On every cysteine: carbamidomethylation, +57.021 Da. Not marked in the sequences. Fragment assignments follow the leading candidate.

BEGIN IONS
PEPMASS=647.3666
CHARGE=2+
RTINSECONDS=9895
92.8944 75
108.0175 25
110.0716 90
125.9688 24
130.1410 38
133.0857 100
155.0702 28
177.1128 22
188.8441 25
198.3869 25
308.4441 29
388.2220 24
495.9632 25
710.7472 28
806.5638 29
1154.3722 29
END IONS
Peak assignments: nothing assigned
Peptide call: unknown
Observed mass: 1292.719 Da

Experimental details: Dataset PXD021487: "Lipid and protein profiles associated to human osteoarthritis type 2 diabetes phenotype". In terms of species, the sample is from Homo sapiens. The sample: material: cartilage tissue; clinical group: osteoarthritis; extract: tryptic peptide digest. enzyme=trypsin. Recorded with HCD fragmentation (instrument: Q Exactive).